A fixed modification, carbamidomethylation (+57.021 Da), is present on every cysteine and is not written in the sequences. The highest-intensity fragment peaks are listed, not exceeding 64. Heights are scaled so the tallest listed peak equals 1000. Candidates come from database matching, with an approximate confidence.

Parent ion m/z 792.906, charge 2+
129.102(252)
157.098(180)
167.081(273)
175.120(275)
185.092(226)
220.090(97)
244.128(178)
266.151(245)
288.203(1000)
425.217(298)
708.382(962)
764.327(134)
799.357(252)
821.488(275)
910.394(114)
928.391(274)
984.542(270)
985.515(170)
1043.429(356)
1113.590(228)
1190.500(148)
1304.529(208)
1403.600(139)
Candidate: KDVEEYIPHADLR - 99%
Modifications: none | Formula: C70H109N19O23 | Calculated monoisotopic mass: 1583.7944 Da | Explained intensity: 44% | Backbone bonds with an ion: 6 of 12 | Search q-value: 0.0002 | Source protein: Small ribosomal subunit protein uS9 (rpsI, Q97SN4) | Position in protein: 33-45 | Neutral mass: 1583.797 Da
Peak assignments: 175.120 = y1+, 288.203 = y2+, 708.382 = y6+, 984.542 = y8+, 1113.590 = y9+, 244.128 = b2+

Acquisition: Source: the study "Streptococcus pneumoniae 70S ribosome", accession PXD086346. Sample origin: Streptococcus pneumoniae TIGR4. Recorded for this sample: strain: TIGR4; material: purified 70S ribosome; genotype: wild type; extract: in-gel trypsin digest, three gel slices. Proteolytic enzyme: trypsin. Tandem mass spectra were obtained on Q Exactive HF.